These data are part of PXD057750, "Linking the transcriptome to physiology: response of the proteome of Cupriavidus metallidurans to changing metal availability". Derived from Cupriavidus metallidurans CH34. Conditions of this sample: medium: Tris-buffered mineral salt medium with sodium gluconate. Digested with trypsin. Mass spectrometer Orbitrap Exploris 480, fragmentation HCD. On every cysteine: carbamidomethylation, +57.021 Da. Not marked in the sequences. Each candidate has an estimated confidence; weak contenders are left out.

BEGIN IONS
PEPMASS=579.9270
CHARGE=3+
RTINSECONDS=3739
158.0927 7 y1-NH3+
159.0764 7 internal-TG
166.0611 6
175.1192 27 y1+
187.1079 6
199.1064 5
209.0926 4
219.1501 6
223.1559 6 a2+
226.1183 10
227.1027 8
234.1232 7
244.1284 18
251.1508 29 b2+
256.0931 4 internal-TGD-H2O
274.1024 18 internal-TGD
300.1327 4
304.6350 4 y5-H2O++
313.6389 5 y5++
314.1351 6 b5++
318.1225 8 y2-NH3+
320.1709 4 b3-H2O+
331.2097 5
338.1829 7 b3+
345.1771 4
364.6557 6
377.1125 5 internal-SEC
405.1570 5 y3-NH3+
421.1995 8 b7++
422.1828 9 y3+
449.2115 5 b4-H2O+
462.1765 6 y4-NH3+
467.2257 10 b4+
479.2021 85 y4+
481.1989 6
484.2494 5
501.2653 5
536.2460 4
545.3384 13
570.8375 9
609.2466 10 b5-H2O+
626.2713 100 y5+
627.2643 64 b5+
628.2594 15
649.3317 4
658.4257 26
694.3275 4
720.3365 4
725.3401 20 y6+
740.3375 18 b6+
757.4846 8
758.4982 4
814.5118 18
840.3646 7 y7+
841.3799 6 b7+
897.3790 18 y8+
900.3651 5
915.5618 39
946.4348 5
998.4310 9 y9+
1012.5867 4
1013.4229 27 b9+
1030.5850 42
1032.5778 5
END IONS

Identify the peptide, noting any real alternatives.
  LHSECLTGDVFGSCR, firm, 99%

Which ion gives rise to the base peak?
That peak, m/z 626.2713, is y5+: the last 5 residues (FGSCR), charge 1+.